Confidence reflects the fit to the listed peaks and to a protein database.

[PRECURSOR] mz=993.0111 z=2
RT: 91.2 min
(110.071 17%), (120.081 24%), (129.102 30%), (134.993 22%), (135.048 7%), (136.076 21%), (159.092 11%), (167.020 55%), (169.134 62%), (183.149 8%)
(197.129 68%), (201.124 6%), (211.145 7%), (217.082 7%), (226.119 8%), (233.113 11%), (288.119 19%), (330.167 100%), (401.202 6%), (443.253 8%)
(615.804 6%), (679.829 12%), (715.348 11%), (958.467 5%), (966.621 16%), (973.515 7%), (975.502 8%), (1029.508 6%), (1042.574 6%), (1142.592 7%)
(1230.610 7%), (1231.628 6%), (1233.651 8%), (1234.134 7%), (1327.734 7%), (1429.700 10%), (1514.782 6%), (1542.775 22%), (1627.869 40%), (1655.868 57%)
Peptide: TDAIQEWVMRQALIPVD
Confidence in the match: 99%
Calculated mass: 1984.0088 Da; Precursor error: -0.6 ppm; Matched intensity: 46%; Cleavages seen: 11 of 16; Protein: CTP synthase 1 (CTPS1, P17812); Protein positions: 118-134; Precursor neutral mass: 1984.008 Da
Explained peaks: imm(W) (159.092); b2 (217.082); y2 (233.113); b3 (288.119); y3 (330.167); b4 (401.202); y4 (443.253); b10^2 (615.804); b11^2 (679.829); b12^2 (715.348); y9 (1042.574); b10 (1230.610); y11 (1327.734); b12 (1429.700); a13 (1514.782); b13 (1542.775); a14 (1627.869); b14 (1655.868)

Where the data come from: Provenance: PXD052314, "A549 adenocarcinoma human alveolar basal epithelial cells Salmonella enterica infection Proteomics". The study covers Escherichia coli and Homo sapiens. The study asks whether proteasome-derived peptides act as antimicrobial defense peptides and how proteasome composition changes during bacterial infection. A549 lung epithelial cells were infected with Salmonella enterica for 1 or 4 hours in triplicate and analysed by whole-cell shotgun proteomics, peptidomics of proteasome-derived peptides (MAPP) and proteasome pull-down proteomics. The sample: strain: A549; material: cells. A protease was not used on the sample before the peptides were measured. Note that the data were acquired on Orbitrap Exploris 480 with HCD fragmentation.